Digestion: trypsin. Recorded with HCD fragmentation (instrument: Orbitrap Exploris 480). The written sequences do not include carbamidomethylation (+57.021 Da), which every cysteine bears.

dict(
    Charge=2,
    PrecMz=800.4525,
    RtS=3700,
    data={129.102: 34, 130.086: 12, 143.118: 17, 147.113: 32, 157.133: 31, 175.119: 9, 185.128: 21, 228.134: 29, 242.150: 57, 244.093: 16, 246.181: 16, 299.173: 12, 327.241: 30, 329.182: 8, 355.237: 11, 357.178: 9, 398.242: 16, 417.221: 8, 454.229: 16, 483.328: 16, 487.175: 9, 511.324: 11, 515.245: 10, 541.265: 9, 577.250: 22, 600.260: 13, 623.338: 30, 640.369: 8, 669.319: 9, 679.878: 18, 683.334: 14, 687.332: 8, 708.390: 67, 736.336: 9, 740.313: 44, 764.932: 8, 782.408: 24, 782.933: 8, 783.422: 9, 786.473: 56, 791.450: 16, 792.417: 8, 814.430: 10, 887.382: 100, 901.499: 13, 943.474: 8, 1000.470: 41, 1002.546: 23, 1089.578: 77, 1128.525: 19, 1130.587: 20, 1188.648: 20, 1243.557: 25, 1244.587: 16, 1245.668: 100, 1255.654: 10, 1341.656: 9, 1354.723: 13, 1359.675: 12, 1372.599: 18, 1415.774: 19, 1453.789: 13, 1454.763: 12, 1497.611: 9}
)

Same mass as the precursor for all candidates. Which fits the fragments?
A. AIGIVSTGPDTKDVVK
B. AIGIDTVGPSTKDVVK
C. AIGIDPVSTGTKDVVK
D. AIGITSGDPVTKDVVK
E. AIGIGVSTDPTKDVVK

The answer is E, AIGIGVSTDPTKDVVK. Matched b and y ions stand at 15 for A, 14 for B, 14 for C, 14 for D and 21 for E.

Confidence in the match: 99%
Fragment ions: 1245.668 [y12] | 1089.578 [y10] | 708.390 [y14^2] | 242.150 [b3] | 786.473 [y7] | 129.102 [y1-H2O] | 147.113 [y1] | 157.133 [a2] | 327.241 [y3-H2O] | 623.338 [y12^2] | 1002.546 [y9] | 185.128 [b2] | 1188.648 [y11] | 1415.774 [y14] | 679.878 [y13^2] | 483.328 [a6] | 246.181 [y2] | 791.450 [prec-H2O^2] | 1354.723 [b14] | 901.499 [y8] | 1453.789 [b15] | 130.086 [y1-NH3] | 511.324 [b6] | 355.237 [b4] | 1255.654 [b13] | 814.430 [b9] | 764.932 [y15^2] | 640.369 [int PTKDVV]
Further peaks fit a co-eluting peptide: INEDQIFYCNQR (2+), giving 175.119 [y1] | 228.134 [b2] | 357.178 [b3] | 417.221 [y3] | 577.250 [y4] | 600.260 [b5] | 740.313 [y5] | 887.382 [y6] | 1000.470 [y7] | 1128.525 [y8] | 1243.557 [y9] | 1372.599 [y10]